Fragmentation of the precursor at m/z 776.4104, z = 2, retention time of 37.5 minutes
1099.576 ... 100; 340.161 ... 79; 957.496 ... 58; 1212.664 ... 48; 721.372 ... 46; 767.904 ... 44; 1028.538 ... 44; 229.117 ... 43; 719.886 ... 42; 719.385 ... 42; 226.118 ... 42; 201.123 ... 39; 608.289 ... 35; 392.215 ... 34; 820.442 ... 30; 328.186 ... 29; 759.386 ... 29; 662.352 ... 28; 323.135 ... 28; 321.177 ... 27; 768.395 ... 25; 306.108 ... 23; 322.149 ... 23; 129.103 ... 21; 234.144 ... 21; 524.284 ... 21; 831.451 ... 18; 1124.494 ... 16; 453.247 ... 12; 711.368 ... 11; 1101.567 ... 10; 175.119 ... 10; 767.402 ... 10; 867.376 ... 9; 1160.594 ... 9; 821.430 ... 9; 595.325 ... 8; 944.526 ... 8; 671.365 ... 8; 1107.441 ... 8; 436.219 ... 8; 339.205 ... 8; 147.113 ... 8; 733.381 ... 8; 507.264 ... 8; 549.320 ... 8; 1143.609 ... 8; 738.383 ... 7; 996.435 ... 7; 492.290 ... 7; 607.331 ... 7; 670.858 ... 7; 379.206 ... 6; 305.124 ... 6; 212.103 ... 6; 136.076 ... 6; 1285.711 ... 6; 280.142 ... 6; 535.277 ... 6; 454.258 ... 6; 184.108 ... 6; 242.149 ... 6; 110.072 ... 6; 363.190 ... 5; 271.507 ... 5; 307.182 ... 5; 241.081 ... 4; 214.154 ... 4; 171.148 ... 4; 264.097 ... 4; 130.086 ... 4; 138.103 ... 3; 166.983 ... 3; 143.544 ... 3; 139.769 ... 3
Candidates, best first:
- NPQIAAHVISEASSK - confident, 99%
Modifications: none; Calculated mass: 1550.8053 Da; Precursor error: +0.6 ppm; Cleavages seen: 13 of 14; Source protein: CD40 ligand (CD40LG, P29965); Position in protein: 119-133; Precursor neutral mass: 1550.806 Da; Order taken from the database: S10-E11
Peaks accounted for:
110.072 → immonium H
129.103 → y1-H2O
130.086 → y1-NH3
147.113 → y1
184.108 → a2
201.123 → IS internal
212.103 → b2
214.154 → QI-CO internal
226.118 → PQ internal
234.144 → y2
242.149 → QI internal
280.142 → AAH internal
321.177 → y3
322.149 → b3-H2O
323.135 → b3-NH3
339.205 → PQI internal
340.161 → b3
379.206 → AAHV internal
392.215 → y4
436.219 → b4-NH3
453.247 → b4
507.264 → b5-NH3
524.284 → b5
595.325 → b6
608.289 → y6
662.352 → y13-NH3²⁺
670.858 → y13²⁺
671.365 → y13²⁺ 13C
719.385 → y14²⁺
719.886 → y14²⁺ 13C
721.372 → y7
767.402 → precursor-H2O²⁺
767.904 → precursor-NH3²⁺
820.442 → y8
831.451 → b8
944.526 → b9
957.496 → y9
1028.538 → y10
1099.576 → y11
1160.594 → b11
1212.664 → y12

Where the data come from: The material is from Homo sapiens. Ion dissociation was performed by HCD.